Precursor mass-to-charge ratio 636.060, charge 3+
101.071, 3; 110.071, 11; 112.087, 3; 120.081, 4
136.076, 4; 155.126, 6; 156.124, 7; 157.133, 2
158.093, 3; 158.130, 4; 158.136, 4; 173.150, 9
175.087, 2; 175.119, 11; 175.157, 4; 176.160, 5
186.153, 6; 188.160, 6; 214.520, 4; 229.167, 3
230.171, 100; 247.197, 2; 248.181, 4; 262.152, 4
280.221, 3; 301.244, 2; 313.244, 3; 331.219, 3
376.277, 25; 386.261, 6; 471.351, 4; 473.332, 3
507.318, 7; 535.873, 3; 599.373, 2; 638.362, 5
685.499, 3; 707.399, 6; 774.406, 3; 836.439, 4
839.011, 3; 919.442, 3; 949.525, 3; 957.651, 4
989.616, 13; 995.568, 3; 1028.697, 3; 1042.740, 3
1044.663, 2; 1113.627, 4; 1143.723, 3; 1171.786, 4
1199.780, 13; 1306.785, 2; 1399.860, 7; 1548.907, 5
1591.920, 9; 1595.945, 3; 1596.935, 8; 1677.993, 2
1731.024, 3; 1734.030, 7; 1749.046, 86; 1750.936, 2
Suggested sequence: LK[+229.1629]EK[+229.1629]LEAEMK[+229.1629]
Estimated confidence: 0.99
Alternative assignments: none found
Elemental formula: C77[13C]12H155N16[15N]3O23S; Intensity explained: 37%; Cleavages seen: 7 of 9; Source protein: Structural maintenance of chromosomes protein 2 (SMC2, O95347); Protein positions: 457-466; Protein's organism: Homo sapiens; Precursor neutral mass: 1905.158 Da; Order taken from the database: L1-K2, A7-E8
What each peak is: 230.171 [whole tag], 376.277 [y1], 1199.780 [b6], 1399.860 [b8], 507.318 [y2], 707.399 [y4], 1171.786 [a6], 471.351 [b2], 836.439 [y5], 957.651 [b4], 949.525 [y6], 535.873 [b5^2], 1306.785 [y7]

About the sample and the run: The sample was prepared from Homo sapiens. Recorded for this sample: strain: iPSC line with NKX2-1 GFP and SFTPC tdTomato reporters; material: iPSC-derived alveolar epithelial type 2 cells; genotype: doxycycline-inducible KRAS G12D in AAVS1; extract: whole proteome; tmt mix: doxycycline vs vehicle. The proteins had been digested by trypsin. Data acquired on Q Exactive HF-X. Charge deconvolution was applied to those fragments whose charge was readable.